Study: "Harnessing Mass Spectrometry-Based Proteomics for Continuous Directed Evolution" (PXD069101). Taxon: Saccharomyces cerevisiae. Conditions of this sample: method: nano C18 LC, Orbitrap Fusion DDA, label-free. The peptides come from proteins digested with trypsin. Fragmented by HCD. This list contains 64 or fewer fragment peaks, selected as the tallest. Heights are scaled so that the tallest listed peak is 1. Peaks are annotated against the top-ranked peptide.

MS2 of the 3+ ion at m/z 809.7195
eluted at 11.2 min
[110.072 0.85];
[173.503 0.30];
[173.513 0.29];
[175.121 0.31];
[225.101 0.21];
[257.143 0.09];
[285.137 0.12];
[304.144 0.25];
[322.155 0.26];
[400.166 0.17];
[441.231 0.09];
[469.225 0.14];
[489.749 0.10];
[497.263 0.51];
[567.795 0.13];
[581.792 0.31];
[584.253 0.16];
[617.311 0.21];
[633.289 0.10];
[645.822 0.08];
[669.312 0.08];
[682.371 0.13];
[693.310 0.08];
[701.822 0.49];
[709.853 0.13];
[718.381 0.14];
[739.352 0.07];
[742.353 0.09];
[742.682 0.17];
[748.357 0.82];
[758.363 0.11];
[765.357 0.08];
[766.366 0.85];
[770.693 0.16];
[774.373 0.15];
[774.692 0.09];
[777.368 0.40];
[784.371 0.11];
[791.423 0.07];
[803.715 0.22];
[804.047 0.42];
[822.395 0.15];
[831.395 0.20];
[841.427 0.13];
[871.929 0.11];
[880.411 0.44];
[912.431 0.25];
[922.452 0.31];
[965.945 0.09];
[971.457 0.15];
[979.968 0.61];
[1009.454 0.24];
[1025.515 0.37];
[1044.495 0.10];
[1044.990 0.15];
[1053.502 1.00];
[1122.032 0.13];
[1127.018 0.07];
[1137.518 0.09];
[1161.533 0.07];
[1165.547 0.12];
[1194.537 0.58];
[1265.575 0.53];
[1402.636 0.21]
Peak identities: y1 = 175.121, y4 = 497.263, y6 = 669.312, y7 = 766.366, y8 = 880.411, y9 = 1009.454, y10 = 1137.518, y11 = 1194.537, y12 = 1265.575, y12 2+ = 633.289, y13 = 1402.636, y13 2+ = 701.822, y14 2+ = 758.363, y15 2+ = 822.395, y16 2+ = 871.929, y17 2+ = 922.452, y18 2+ = 979.968, y19 2+ = 1053.502, y20 2+ = 1122.032, y21 2+ = 1165.547, y21 3+ = 777.368, b3 = 322.155, b4 = 469.225, b5 = 584.253, b7 = 784.371, b8 = 912.431, b9 = 1025.515, b10 2+ = 581.792, b11 2+ = 617.311, b12 2+ = 645.822, b13 2+ = 709.853, b14 2+ = 774.373, b15 2+ = 831.395, b18 2+ = 965.945, b21 2+ = 1127.018, y7-H2O = 748.357, y13-NH3 2+ = 693.310, y18-NH3 2+ = 971.457, y19-H2O 2+ = 1044.495, y19-NH3 2+ = 1044.990, b3-H2O = 304.144, a4 = 441.231, parent-H2O 3+ = 803.715, parent-NH3 3+ = 804.047, SH internal = 225.101, HF-CO internal = 257.143, HF internal = 285.137, HFD internal = 400.166, imm H = 110.072
Proposed sequence: PSHFDTVQLHAGQENPGDNAHR
Match confidence: firm
Mods: none | Monoisotopic mass: 2426.1112 Da | Explained intensity: 87% | Bond coverage: 18 of 21 | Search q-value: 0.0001 | Protein: Homocysteine/cysteine synthase (MET17, P06106) | Organism: Saccharomyces cerevisiae | Neutral mass: 2426.137 Da